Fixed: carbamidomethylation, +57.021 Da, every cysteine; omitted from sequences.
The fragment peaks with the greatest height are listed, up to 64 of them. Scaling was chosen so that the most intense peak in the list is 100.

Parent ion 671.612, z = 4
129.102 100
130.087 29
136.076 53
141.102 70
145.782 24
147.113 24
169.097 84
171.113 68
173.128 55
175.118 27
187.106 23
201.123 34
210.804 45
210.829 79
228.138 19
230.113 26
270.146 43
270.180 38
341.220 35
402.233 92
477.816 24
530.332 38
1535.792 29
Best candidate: IGVAVASASVTSIAPATQGGDQTAKPSAK
Certainty: tentative, 60%
Precursor neutral mass: 2682.419 Da
Peaks accounted for: y1 = 147.113, y4 = 402.233, y5 = 530.332, b2 = 171.113, b3 = 270.180, b4 = 341.220, y1-18 = 129.102, y1-17 = 130.087, y2-17 = 201.123, int. ASA = 230.113, int. PAT = 270.146

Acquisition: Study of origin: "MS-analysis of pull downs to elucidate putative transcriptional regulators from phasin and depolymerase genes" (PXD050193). The sample material stems from Cupriavidus necator H16. Sample conditions: strain: Re2058/pCB113 (derived from H16); material: promoter pull-down eluate from crude protein extract; medium: mineral salts medium with canola oil and urea; treatment: promoter DNA pull-down. Protease for the digest: trypsin. Spectra from Q Exactive HF. Processing: isotope clusters collapsed and converted to charge 1; other peaks left as measured.